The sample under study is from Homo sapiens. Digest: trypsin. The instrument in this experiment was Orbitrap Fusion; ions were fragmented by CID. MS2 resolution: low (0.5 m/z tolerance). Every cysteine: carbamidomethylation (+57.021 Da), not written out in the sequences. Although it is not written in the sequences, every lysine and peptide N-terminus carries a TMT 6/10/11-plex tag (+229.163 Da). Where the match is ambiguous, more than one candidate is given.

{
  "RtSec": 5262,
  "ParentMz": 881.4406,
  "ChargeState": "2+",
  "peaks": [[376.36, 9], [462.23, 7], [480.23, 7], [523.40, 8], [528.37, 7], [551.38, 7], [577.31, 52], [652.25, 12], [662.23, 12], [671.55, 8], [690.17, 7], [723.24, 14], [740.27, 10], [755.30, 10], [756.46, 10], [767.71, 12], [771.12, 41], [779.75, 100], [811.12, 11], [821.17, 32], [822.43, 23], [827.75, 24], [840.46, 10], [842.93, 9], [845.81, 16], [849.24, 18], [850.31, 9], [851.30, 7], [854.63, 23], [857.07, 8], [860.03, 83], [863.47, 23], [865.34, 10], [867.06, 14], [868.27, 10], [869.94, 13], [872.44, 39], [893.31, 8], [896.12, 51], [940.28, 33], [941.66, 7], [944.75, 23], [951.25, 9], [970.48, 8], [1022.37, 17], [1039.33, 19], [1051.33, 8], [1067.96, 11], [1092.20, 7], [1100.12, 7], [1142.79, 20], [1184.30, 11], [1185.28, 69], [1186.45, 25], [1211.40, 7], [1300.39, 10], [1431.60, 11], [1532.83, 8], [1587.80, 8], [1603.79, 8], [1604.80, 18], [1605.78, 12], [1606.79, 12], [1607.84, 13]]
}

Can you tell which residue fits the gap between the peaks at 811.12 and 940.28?
Observed difference: 129.16. Matching residue: glutamate (E). Residue mass: 129.04.

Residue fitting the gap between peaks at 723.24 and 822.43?
The step is 99.19; valine (V) has residue mass 99.07 and matches it.

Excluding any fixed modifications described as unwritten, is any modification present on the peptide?
Nope.

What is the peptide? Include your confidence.
1. TMDYAEVSNTFVR	high

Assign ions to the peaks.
{"b2": 462.23, "b3": 577.31, "y6": 723.24, "b4": 740.27, "b5": 811.12, "y7": 822.43, "prec-H2O(2+)": 872.44, "b6": 940.28, "y8": 951.25, "y9": 1022.37, "b7": 1039.33, "y10": 1185.28, "y10 isotope": 1186.45, "y11": 1300.39, "y12": 1431.60}

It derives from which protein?
DNA-directed RNA polymerase III subunit RPC3 (POLR3C, Q9BUI4), residues 138 to 150.